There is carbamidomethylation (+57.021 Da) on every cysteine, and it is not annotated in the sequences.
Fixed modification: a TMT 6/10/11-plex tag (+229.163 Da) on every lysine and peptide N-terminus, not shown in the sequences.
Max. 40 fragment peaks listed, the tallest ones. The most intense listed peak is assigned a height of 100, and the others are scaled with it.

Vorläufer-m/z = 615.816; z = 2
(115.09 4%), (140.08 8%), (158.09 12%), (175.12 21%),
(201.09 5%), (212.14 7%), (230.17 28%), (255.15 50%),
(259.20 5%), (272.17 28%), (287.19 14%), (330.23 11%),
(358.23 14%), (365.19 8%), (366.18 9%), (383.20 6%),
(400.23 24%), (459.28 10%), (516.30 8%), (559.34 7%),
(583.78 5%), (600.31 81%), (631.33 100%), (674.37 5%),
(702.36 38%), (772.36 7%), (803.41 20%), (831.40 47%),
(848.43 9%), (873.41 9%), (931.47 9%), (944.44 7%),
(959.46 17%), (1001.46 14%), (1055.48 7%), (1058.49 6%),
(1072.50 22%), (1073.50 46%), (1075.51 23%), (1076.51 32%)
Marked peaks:
y1: 175.12
y2: 272.17
y3: 400.23
y5: 600.31
y7: 772.36
y8: 873.41
y9: 944.44
b1: 287.19
b2: 358.23
b3: 459.28
b4: 516.30
b5: 631.33
b6: 702.36
b7: 831.40
b8: 959.46
y1-NH3: 158.09
y2-NH3: 255.15
y3-NH3: 383.20
a1: 259.20
a2: 330.23
a6: 674.37
a7: 803.41
a8: 931.47
internal AE: 201.09
intact tag: 230.17
Top candidate: GATGDAEQPR (confidence 99%)
Share of listed intensity explained: 74%
Cleavages seen: 9 of 9
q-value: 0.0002
Species: Homo sapiens
Measured neutral mass: 1229.617 Da
Stretches of unproven order: none

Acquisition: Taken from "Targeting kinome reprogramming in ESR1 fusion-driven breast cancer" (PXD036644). Species in the dataset: Homo sapiens and Mus musculus. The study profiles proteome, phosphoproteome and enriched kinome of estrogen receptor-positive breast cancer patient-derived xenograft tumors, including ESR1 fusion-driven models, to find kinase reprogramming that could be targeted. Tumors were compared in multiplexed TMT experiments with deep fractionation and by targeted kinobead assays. Conditions of this sample: material: patient-derived xenograft tumor; clinical group: ER-positive breast cancer; fraction: 05. Digested with trypsin. Precursors were fragmented using HCD; instrument: LTQ Orbitrap.